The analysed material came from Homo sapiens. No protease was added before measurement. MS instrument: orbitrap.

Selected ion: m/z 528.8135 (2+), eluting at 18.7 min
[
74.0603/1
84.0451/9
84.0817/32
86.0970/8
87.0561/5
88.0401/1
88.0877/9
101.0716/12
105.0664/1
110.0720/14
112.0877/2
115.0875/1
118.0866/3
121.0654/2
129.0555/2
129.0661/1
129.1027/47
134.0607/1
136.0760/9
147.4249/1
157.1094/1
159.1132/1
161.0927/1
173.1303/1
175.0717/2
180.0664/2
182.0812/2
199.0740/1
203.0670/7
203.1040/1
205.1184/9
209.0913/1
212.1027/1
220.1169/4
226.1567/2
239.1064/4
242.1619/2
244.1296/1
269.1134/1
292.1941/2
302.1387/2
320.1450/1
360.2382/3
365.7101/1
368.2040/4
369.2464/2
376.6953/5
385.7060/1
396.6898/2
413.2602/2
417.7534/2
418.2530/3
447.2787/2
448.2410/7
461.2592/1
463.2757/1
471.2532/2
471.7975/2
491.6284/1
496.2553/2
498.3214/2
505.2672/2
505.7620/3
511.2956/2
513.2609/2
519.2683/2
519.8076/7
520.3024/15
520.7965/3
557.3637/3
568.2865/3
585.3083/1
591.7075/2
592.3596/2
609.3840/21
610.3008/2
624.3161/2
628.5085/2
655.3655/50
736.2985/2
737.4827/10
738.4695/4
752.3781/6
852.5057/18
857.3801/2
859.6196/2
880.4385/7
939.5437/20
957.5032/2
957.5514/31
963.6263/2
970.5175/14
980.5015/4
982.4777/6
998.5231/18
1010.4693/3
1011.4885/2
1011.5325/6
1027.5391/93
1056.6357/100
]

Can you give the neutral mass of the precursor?
M = (m/z − 1.00728) × 2 = 1055.612 Da.

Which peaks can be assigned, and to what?
immonium K-NH3 (84.0817); b5+ (609.3840); b8+ (939.5437); b7+ (852.5057); precursor-NH3++ (520.3024); b6+ (737.4827); y2+ (205.1184); immonium L/I (86.0970); y4+ (448.2410); precursor-H2O++ (519.8076); a1+ (87.0561); b3+ (368.2040); y1+ (118.0866); b6-H2O++ (360.2382); b5-NH3+ (592.3596); y3-H2O+ (302.1387); b6++ (369.2464); y8++ (471.7975); immonium R-NH3 (112.0877); b7-H2O++ (417.7534); b4-H2O+ (463.2757); b2+ (212.1027); y3+ (320.1450); immonium D (88.0401)

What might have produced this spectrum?
NPRLKKDSV
ID confidence: confident, 99%

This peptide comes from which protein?
Ubiquitin carboxyl-terminal hydrolase 24 (USP24, Q9UPU5), residues 855 to 863.

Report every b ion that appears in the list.
b2, b3, b5, b6, b7 and b8.

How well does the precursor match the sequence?
Computed m/z 528.8116, giving +3.5 ppm error.

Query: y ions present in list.
y1, y2, y3, y4 and y8.